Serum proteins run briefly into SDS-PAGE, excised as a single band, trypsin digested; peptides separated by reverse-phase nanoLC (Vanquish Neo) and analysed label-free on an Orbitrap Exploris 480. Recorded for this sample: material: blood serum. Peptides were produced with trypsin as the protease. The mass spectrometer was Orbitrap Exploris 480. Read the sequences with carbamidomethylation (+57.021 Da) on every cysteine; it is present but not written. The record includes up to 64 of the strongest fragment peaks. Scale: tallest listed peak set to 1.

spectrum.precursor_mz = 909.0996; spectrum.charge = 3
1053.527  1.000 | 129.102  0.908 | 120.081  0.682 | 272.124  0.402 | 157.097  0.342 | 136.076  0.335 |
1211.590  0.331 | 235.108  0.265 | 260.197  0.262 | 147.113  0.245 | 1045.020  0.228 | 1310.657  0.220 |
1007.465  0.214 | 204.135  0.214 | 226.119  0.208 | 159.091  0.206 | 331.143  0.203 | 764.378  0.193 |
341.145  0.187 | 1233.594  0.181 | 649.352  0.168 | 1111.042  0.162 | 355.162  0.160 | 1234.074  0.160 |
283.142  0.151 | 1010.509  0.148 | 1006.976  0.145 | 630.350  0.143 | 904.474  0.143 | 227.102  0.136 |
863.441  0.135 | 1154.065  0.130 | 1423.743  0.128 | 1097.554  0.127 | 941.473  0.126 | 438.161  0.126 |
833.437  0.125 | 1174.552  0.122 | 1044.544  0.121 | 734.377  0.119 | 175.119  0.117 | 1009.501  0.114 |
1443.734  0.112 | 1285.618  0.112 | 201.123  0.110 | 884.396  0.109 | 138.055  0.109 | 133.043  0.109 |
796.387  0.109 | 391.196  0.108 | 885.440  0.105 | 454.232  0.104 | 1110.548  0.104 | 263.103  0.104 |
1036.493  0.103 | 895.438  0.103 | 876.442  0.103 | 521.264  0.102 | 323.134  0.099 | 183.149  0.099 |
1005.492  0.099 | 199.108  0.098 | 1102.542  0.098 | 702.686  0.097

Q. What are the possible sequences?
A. GVDFSNPQEAEQLVNSFVDKTSEGK - 99%

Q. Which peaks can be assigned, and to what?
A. 120.081 = Imm-F, 129.102 = a2, 147.113 = y1, 157.097 = b2, 204.135 = y2, 226.119 = internal PQ, 235.108 = internal FS, 263.103 = internal DF, 272.124 = b3, 355.162 = internal PQE, 521.264 = y5, 649.352 = y6, 764.378 = y7, 863.441 = y8, 876.442 = y16++, 1010.509 = y9, 1045.020 = y19-NH3++, 1053.527 = y19++, 1097.554 = y10, 1110.548 = y20++, 1111.042 = y20++ isotope, 1154.065 = y21++, 1211.590 = y11, 1310.657 = y12, 1423.743 = y13

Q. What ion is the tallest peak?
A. The annotation at m/z 1053.527 is y19++, which stands for the last 19 residues (PQEAEQLVNSFVDKTSEGK), charge 2+.